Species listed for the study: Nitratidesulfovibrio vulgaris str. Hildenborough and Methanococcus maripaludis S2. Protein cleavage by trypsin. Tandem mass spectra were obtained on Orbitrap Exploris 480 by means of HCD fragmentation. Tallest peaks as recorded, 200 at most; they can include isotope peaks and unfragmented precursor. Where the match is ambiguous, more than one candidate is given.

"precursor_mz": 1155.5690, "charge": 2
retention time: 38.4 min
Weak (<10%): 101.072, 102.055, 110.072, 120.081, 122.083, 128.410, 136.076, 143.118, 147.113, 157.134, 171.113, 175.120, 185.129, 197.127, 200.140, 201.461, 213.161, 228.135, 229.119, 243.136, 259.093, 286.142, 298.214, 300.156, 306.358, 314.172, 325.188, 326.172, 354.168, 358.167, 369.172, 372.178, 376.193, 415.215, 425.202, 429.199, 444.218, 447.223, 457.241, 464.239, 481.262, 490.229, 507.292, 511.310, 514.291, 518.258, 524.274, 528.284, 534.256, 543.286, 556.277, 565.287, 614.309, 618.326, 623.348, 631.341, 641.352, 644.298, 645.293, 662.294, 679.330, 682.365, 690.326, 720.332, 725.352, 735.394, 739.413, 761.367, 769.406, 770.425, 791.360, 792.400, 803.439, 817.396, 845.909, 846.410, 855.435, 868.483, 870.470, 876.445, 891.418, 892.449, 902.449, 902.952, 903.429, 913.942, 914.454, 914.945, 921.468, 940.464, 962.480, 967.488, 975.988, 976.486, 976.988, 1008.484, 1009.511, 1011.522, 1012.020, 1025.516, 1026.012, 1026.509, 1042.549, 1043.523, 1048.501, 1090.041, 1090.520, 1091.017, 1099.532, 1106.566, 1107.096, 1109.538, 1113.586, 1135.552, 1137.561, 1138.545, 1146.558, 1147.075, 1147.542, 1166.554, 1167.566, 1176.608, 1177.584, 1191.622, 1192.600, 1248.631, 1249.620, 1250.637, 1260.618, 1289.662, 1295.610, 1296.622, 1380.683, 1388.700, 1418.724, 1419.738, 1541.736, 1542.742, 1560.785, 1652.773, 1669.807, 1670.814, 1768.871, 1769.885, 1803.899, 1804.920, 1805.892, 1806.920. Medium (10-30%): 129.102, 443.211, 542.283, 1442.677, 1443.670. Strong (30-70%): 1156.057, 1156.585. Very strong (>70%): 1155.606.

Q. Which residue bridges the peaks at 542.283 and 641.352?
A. The spacing of 99.069 matches valine (V), whose residue mass is 99.068.

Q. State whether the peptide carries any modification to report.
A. No, none.

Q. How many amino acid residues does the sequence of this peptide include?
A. Peptide length = 21 residues.

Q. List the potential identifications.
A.
1. EEIAVVQVFEGTSELNTSETK (prob. 99%)

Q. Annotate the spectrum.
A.
  1442.677 y13
  1443.670 y13 M+1
  443.211 b4
  542.283 b5
  129.102 y1-H2O
  1166.554 y11
  1167.566 y11 M+1
  1295.610 y12
  1147.075 precursor-NH3++
  372.178 b3
  1541.736 y14
  1542.742 y14 M+1
  1146.558 precursor-H2O++
  354.168 b3-H2O
  641.352 b6
  1670.814 y15 M+1
  868.483 b8
  1669.807 y15
  1768.871 y16
  769.406 b7
  679.330 y6
  792.400 y7
  120.081 imm. F
  259.093 b2
  514.291 a5
  425.202 b4-H2O
  147.113 y1
  1008.484 y9
  524.274 b5-H2O
  1109.538 y10
  1296.622 y12 M+1
  1769.885 y16 M+1
  444.218 b4 M+1
  543.286 b5 M+1
  1652.773 y15-NH3
  102.055 a1
  565.287 y5
  903.429 y8-H2O
  623.348 b6-H2O
  921.468 y8
  464.239 y4
  314.172 int. EIA
  101.072 imm. Q
  662.294 y6-NH3

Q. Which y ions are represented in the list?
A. y1, y4, y5, y6, y7, y8, y9, y10, y11, y12, y13, y14, y15 and y16.

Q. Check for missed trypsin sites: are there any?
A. No, none.

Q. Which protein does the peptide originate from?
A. A-type ATP synthase subunit B (atpB, Q6LYE6, Methanococcus maripaludis), residues 54 to 74.